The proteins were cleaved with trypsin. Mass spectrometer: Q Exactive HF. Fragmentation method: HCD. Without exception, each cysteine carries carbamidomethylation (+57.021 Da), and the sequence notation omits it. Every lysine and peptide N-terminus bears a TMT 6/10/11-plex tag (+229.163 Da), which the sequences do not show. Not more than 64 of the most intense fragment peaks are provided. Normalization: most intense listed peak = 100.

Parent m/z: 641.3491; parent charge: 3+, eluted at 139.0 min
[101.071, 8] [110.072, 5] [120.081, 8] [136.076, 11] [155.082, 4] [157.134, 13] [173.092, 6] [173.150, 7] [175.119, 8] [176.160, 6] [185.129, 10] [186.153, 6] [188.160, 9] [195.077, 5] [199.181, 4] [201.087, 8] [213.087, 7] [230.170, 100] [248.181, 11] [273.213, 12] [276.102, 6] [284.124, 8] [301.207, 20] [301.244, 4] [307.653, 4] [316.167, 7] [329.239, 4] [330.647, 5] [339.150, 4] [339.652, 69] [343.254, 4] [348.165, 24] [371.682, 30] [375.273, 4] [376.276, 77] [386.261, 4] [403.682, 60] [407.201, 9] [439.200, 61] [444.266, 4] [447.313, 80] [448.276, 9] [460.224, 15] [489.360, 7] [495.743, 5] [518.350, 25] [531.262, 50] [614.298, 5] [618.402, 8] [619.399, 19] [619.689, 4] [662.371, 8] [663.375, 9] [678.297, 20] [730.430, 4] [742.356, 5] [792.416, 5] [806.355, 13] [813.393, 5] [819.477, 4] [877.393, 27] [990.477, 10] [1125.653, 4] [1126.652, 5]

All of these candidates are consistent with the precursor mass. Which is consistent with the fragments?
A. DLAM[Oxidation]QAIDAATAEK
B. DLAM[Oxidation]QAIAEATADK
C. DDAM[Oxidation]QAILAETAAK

It's C: DDAM[Oxidation]QAILAETAAK.

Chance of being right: 0.99
Ion assignments: imm Q = 101.071 | tag ion = 230.170 | y1 = 376.276 | y2 = 447.313 | b2 = 460.224 | y3 = 518.350 | b3 = 531.262 | b4-CH4SO = 614.298 | y4 = 619.399 | b4 = 678.297 | y5-H2O = 730.430 | b5-CH4SO = 742.356 | b5 = 806.355 | b6-CH4SO = 813.393 | y6 = 819.477 | b6 = 877.393 | b7 = 990.477